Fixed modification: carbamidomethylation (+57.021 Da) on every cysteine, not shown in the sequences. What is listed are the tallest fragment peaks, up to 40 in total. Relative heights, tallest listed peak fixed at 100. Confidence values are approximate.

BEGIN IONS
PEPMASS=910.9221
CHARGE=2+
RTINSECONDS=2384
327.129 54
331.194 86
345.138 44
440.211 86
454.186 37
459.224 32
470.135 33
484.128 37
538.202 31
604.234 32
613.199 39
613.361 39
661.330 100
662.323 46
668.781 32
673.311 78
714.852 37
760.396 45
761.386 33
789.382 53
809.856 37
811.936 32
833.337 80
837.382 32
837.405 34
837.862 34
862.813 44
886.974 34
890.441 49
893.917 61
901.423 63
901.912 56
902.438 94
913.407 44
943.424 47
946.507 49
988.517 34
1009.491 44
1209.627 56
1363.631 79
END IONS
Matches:
1) NETLGGTCLN(+0.98)VGCIPSK, probability 95%
Elemental formula: C74H125N21O28S2; Bond coverage: 8 of 16; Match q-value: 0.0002; Observed mass: 1819.830 Da; Order not fixed by the main ion series: N1-E2, G5-T7, L9-N10, G12-I14, P15-K17
Annotated peaks: b3-H2O = 327.129 | y3 = 331.194 | b3 = 345.138 | b4-H2O = 440.211 | y6 = 661.330 | b7 = 673.311 | y7 = 760.396 | y15++ = 789.382 | b8 = 833.337 | prec-H2O++ = 901.912 | y9 = 988.517 | y13 = 1363.631

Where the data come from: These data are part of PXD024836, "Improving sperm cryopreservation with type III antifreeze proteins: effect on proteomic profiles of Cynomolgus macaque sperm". The study asks how antifreeze protein III (AFP III) protects cynomolgus macaque sperm during cryopreservation. Sperm proteomes of three groups were compared: fresh sperm, sperm frozen-thawed without AFP III, and sperm frozen-thawed with 0.1 µg/ml AFP III. Experimental condition: organism: Macaca fascicularis; material: sperm. The protease here was trypsin. Acquisition was done on timsTOF Pro.